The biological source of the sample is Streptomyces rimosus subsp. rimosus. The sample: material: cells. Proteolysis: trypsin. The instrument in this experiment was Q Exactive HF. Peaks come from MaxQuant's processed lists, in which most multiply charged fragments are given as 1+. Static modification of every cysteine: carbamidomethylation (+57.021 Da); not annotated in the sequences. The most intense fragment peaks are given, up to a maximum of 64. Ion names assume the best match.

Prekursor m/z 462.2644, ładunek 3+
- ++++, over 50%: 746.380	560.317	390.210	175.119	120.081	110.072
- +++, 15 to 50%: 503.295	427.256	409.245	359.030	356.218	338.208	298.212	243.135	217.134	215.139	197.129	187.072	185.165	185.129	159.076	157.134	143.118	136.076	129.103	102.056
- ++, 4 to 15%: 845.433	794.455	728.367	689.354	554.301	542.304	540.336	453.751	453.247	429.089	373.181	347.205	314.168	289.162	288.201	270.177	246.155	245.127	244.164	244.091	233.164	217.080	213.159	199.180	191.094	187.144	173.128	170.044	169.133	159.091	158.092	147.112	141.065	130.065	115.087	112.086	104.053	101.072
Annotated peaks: {"102.056": "a1", "112.086": "Imm-R-NH3", "157.134": "int LA-CO", "158.092": "y1-NH3", "159.076": "int GE-CO", "175.119": "y1", "185.129": "int LA", "185.165": "int LV-CO", "187.072": "int GE", "213.159": "int LV", "215.139": "a2", "243.135": "b2", "244.091": "int GEG", "289.162": "y2", "298.212": "int ILA", "338.208": "b3-H2O", "356.218": "b3", "373.181": "y3-NH3", "390.210": "y3", "409.245": "b4-H2O", "427.256": "b4", "503.295": "y4", "540.336": "b5", "542.304": "y5-H2O", "560.317": "y5", "689.354": "y6", "728.367": "y7-H2O", "746.380": "y7"}
Best match: EILALVGEGLTNR
P(correct): 0.99
Modifications: none
Chemical formula: C60H105N17O20
Error: -0.6 ppm
Share of listed intensity explained: 64%
Bonds covered: 11 of 12
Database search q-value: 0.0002
Protein: Transcriptional regulatory protein DevR (DosR) (devR6, A0ABY3ZCD7)
Taxon: Streptomyces rimosus
Order not shown by the fragments: E1-I2